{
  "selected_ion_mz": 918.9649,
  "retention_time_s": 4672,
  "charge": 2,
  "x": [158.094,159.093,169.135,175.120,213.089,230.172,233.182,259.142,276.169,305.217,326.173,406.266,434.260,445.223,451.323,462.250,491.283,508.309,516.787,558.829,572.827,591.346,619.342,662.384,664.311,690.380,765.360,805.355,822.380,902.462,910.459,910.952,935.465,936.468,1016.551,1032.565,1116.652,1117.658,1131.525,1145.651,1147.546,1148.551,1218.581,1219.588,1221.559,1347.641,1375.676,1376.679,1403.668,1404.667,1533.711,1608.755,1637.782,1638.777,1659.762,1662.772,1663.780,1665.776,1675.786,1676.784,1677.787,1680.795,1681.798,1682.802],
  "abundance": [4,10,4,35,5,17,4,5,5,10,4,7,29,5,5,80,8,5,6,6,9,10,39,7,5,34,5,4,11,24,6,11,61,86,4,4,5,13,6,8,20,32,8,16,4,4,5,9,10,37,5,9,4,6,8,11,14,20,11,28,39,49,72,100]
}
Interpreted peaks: 175.120: y1 +R | 276.169: y2 +T | 462.250: y3 +W | 664.311: y5 +SD | 765.360: y6 +T | 822.380: y7 +G | 935.465: y8 +L | 1147.546: y10 +PD | 1218.581: y11 +A | 1403.668: y13 +GQ | 434.260: b1 +(tmtpro)-E | 491.283: b2 +G | 619.342: b3 +Q | 690.380: b4 +A | 902.462: b6 +PD | 1375.676: b11 | 158.094: y1-NH3 | 259.142: y2-NH3 | 445.223: y3-NH3 | 805.355: y7-NH3 | 406.266: a1 | 591.346: a3 | 662.384: a4 | 910.459: parent-NH3^2 | 326.173: internal PDL | 159.093: Imm-W | 305.217: intact tag | 910.952: parent-NH3^2 13C
Ranking:
1. (tmtpro)-EGQAPDLGTSDWTR (prob. 99%)
PTMs: a TMTpro tag on the N-terminus
Formula: C72[13C]7H122N20[15N]2O28
Monoisotopic mass: 1835.8974 Da
Bond coverage: 11 of 13
Source protein: Microtubule-associated protein tau (Mapt, P10637)
Protein positions: 117-130

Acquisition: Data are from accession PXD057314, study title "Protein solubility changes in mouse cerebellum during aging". The sample was prepared from Mus musculus. Recorded for this sample: run type: fraction series; material: cerebellum; fraction: 42. Protease used: trypsin. Fragmentation: HCD; instrument: Orbitrap Exploris 480.